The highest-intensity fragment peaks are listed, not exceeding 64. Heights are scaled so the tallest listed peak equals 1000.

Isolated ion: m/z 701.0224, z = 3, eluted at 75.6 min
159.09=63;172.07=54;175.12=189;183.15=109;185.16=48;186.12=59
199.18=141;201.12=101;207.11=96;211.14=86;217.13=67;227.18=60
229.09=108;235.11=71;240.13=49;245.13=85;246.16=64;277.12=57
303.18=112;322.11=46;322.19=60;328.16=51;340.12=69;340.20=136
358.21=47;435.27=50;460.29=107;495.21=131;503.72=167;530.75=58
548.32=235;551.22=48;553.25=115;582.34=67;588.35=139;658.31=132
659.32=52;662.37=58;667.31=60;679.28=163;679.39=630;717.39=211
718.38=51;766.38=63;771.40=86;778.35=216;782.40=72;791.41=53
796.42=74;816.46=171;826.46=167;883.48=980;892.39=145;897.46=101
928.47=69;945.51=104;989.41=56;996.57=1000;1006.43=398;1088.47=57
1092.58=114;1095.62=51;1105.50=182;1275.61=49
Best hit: SDHPNQVNNVLGFPFIFR
Match confidence: 99%
Mods: none
Calculated mass: 2100.0541 Da
Precursor mass error: -4.2 ppm
Matched intensity: 67%
Order taken from the database: S1-N5
Peak labels:
- 175.12: y1
- 217.13: int(FP-CO)
- 229.09: int(NN)
- 245.13: int(FP)
- 322.11: b3-H2O
- 322.19: y2
- 328.16: int(VNN)
- 340.20: y5 2+
- 358.21: int(PFI)
- 435.27: y3
- 495.21: b9-NH3 2+
- 503.72: b9 2+
- 548.32: y9 2+
- 551.22: b5
- 553.25: b10 2+
- 582.34: y4
- 662.37: y11 2+
- 667.31: int(PNQVNN)
- 679.28: b6
- 679.39: y5
- 778.35: b7
- 826.46: y6
- 883.48: y7
- 892.39: b8
- 989.41: b9-NH3
- 996.57: y8
- 1006.43: b9
- 1088.47: b10-NH3
- 1095.62: y9
- 1105.50: b10
- 1275.61: b12

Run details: This one is from Maribacter sp. MAR_2009_72. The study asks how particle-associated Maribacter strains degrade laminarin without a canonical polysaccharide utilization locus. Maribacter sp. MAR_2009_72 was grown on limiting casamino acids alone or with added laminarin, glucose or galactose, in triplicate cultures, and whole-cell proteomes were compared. Conditions of this sample: strain: MAR_2009_72 (DSM 29384); material: cells; medium: HaHa_100V with 0.3 g/L casamino acids; treatment: galactose; dose: 2 g/L; time: harvest at OD600 0.25. The digesting enzyme was trypsin. Instrument: Q Exactive HF (fragmentation by HCD).